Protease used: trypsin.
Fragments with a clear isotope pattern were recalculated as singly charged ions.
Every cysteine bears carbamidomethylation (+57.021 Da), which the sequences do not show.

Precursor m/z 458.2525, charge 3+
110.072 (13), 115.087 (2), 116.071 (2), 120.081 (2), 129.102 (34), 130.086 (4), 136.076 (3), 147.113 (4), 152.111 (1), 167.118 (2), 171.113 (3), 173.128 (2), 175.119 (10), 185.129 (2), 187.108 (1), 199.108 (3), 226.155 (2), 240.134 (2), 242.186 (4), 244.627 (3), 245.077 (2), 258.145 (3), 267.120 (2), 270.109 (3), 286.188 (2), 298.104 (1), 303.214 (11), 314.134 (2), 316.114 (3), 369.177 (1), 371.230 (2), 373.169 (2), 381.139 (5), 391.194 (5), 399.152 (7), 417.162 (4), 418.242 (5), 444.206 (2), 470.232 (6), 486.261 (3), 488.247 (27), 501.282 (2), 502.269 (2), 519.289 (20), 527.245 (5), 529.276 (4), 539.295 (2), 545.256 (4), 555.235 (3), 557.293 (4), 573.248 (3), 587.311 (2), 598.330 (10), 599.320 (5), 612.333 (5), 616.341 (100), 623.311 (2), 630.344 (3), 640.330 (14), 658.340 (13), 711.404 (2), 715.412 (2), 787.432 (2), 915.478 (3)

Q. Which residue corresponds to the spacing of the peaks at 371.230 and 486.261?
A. The observed gap, 115.031, agrees with the residue mass of aspartate (D), 115.027.

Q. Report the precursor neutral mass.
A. That works out to 1371.736 Da: (m/z − 1.00728) × 3.

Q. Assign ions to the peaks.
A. 147.11 = y1 +K; 303.21 = y2 +R; 152.11 = y2²⁺; 418.24 = y3 +D; 519.29 = y4 +T; 616.34 = y5 +P; 715.41 = y6 +V; 242.19 = b2 +LK; 371.23 = b3 +E; 486.26 = b4 +D; 557.29 = b5 +A; 658.34 = b6 +T; 129.10 = y1-H2O; 130.09 = y1-NH3; 286.19 = y2-NH3; 501.28 = y4-H2O; 598.33 = y5-H2O; 599.32 = y5-NH3; 640.33 = b6-H2O; 630.34 = a6; 171.11 = internal PT-CO; 199.11 = internal PT; 240.13 = internal KE-H2O; 245.08 = internal ED; 258.15 = internal KE; 298.10 = internal EDA-H2O; 314.13 = internal PTD; 316.11 = internal EDA; 373.17 = internal KED; 417.16 = internal EDAT; 444.21 = internal KEDA; 470.23 = internal PTDR

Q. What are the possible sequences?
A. LKEDATVPTDRK
P(correct): 99%

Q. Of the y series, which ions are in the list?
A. y1, y2, y3, y4, y5 and y6.

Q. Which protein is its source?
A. SFRICE_027258 (SFRICE_027258, A0A2H1W2N5, Spodoptera frugiperda), residues 306 to 317 (shared; other genes: 1).